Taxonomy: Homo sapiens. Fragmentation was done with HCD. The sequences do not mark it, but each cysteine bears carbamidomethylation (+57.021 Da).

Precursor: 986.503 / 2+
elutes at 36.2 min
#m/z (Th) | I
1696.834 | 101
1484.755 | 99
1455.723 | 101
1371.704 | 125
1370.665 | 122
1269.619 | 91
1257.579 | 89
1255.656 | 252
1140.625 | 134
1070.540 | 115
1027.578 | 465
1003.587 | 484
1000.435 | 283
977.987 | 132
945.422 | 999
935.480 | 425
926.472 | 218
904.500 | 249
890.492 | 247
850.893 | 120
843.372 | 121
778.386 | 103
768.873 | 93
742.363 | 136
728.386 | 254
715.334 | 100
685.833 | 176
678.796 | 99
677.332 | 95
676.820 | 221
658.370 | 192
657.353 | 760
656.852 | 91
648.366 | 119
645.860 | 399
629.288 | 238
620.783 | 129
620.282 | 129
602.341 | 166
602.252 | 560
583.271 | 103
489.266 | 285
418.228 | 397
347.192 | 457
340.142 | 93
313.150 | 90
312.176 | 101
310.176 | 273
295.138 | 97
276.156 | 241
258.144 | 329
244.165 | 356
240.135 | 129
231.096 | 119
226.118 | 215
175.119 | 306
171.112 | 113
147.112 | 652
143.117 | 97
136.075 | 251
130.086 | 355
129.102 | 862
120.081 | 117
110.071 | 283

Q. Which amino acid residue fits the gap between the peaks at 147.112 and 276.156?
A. The gap is 129.044, which matches glutamate (E), residue mass 129.043.

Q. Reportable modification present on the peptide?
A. No, there is none to report.

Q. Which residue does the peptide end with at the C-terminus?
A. K, lysine.

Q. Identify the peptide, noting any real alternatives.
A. SRNEDITEPQSILAAAEK
Match confidence: firm, 99%

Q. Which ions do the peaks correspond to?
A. 945.422 [b8]; 129.102 [y1-H2O]; 147.112 [y1]; 602.252 [b5]; 1027.578 [y10]; 347.192 [y3]; 418.228 [y4]; 130.086 [y1-NH3]; 258.144 [y2-H2O]; 489.266 [y5]; 276.156 [y2]; 629.288 [b11^2]; 676.820 [b12-H2O^2]; 226.118 [int PQ]; 685.833 [b12^2]; 602.341 [y6]; 742.363 [b13^2]; 977.987 [precursor-NH3^2]; 620.783 [b11-NH3^2]; 620.282 [b11-H2O^2]; 1370.665 [b12]; 231.096 [int TE]; 1696.834 [b16]; 715.334 [b6]; 295.138 [int PQS-H2O]; 768.873 [b14-H2O^2]; 313.150 [int PQS]; 1257.579 [b11]

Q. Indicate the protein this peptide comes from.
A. Glutathione S-transferase kappa 1 (GSTK1, Q9Y2Q3), residues 127 to 144.